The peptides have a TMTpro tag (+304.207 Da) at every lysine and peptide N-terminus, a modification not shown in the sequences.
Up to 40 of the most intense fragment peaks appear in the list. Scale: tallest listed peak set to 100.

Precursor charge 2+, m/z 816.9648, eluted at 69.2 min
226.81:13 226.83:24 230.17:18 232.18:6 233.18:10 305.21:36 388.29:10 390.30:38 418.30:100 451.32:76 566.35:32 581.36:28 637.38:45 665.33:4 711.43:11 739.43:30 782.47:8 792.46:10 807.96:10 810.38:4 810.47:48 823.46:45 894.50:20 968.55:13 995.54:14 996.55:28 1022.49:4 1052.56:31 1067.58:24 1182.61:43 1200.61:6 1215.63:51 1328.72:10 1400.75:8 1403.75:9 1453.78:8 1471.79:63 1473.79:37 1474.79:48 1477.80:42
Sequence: IYGTAWADK
ID confidence: confident, 99%
Modified residues: only the fixed ones
Formula: C64[13C]14H119N13[15N]4O20
Error: -1.1 ppm
Matched intensity: 70%
Precursor neutral mass: 1631.915 Da
Order not fixed by the main ion series: none
Annotation:
whole tag: 305.21
a1: 390.30
b1: 418.30
y1: 451.32
y2: 566.35
b2: 581.36
y3: 637.38
a4: 711.43
b4: 739.43
a5: 782.47
b5-H2O: 792.46
precursor-H2O++: 807.96
b5: 810.47
y4: 823.46
y5: 894.50
a6: 968.55
y6: 995.54
b6: 996.55
y7: 1052.56
b7: 1067.58
b8: 1182.61
y8: 1215.63

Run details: Digestion of the proteins employed trypsin. Measurements were performed with Orbitrap Fusion Lumos as the instrument.